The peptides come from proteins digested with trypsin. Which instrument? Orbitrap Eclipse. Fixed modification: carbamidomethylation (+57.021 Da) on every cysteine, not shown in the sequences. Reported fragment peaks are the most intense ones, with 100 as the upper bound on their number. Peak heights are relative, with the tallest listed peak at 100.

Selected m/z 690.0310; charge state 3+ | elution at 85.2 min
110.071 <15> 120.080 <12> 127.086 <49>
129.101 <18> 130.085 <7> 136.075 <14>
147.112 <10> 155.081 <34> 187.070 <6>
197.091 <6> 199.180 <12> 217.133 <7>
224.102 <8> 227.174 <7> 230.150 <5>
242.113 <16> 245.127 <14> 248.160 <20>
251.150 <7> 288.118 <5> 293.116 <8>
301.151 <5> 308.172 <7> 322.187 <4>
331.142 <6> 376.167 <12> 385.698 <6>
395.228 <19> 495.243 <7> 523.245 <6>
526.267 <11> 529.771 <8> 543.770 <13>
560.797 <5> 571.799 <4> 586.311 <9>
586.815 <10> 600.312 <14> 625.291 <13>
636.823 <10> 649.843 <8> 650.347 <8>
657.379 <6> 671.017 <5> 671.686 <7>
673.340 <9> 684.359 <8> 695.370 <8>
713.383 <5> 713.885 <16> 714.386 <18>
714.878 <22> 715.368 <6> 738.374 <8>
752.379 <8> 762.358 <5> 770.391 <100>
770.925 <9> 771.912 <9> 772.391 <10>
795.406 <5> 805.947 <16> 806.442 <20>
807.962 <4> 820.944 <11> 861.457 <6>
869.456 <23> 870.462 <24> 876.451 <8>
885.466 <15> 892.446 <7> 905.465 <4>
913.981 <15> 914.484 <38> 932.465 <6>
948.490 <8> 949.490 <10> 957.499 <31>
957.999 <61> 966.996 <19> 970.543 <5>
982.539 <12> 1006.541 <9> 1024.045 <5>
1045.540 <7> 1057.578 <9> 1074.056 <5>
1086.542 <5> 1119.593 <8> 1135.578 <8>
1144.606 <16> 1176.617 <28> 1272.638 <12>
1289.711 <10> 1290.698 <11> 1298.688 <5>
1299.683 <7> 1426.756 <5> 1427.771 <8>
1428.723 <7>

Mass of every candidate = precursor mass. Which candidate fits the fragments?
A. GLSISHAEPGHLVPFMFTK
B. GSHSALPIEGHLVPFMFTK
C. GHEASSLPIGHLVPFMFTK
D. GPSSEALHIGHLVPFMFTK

Candidate D, GPSSEALHIGHLVPFMFTK. Counting the matched b and y ions gives 20 for A, 19 for B, 20 for C and 27 for D.

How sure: 0.99
Explained peaks: y1 at 147.112; y2 at 248.160; y3 at 395.228; y4 at 526.267; y5 at 673.340; y6 at 770.391; y6^2+ at 385.698; y7 at 869.456; y8 at 982.539; y9 at 1119.593; y10 at 1176.617; y11 at 1289.711; y12 at 1426.756; y12^2+ at 713.885; y14^2+ at 805.947; y15^2+ at 870.462; y16^2+ at 913.981; y17^2+ at 957.499; y18^3+ at 671.017; b2 at 155.081; b3 at 242.113; b9 at 892.446; b11 at 1086.542; b11^2+ at 543.770; b12^2+ at 600.312; b13 at 1298.688; b13^2+ at 649.843; b15^2+ at 771.912; y1-H2O at 129.101; y1-NH3 at 130.085; y2-H2O at 230.150; y6-H2O at 752.379; y15-H2O^2+ at 861.457; y16-NH3^2+ at 905.465; y17-H2O^2+ at 948.490; b3-H2O at 224.102; a2 at 127.086; precursor-NH3^3+ at 684.359; int PF-CO at 217.133; int PF at 245.127; int LH at 251.150; int SEA at 288.118; int HIG at 308.172; int ALH at 322.187; int PFM at 376.167; imm(H) at 110.071; imm(F) at 120.080; b13^2+ isotope at 650.347; y12^2+ isotope at 714.386; y14^2+ isotope at 806.442; y17^2+ isotope at 957.999; b13 isotope at 1299.683; y12 isotope at 1427.771
Another precursor seems to contribute: LLGEAQTLYEVLGVHEGTTTEEIKK [z=4] - b2 at 227.174; b7 at 713.383; y9 at 1006.541; y10 at 1135.578; y11 at 1272.638; y13 at 1428.723